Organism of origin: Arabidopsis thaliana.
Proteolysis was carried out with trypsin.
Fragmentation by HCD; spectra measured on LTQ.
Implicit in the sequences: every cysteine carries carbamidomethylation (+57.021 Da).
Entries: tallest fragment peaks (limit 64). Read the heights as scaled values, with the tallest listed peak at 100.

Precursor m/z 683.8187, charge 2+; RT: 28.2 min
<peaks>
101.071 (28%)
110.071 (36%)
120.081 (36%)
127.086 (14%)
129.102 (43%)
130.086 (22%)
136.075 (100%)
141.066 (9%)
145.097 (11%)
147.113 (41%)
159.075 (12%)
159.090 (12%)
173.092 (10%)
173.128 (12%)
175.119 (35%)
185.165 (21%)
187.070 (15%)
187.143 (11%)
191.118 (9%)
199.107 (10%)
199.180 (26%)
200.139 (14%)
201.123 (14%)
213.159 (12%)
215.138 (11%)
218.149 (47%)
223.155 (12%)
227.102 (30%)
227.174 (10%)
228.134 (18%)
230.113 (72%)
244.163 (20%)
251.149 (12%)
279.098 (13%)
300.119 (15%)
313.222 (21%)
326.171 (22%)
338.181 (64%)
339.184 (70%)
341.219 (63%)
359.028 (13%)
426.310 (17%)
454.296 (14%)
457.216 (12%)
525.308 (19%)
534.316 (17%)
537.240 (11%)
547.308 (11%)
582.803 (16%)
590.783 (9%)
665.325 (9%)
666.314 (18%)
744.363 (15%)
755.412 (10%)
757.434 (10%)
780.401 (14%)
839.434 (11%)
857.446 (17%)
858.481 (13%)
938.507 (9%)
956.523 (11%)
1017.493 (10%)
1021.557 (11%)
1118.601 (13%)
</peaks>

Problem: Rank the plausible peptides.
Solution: ADYDFAHTLDAK
Confidence: secure, 99%

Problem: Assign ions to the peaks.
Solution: immonium H at 110.071, immonium F at 120.081, y1-H2O at 129.102, y1-NH3 at 130.086, immonium Y at 136.075, y1 at 147.113, a2 at 159.075, b2 at 187.070, y2-H2O at 200.139, y2-NH3 at 201.123, y2 at 218.149, int. FAHT at 457.216, y5 at 547.308, y10 2+ at 590.783, y9 at 1017.493

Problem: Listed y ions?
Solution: y1, y2, y5, y9 and y10.

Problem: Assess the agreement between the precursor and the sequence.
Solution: Calculated m/z: 683.8173; error: +2.0 ppm.

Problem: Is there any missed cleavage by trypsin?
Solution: There are none.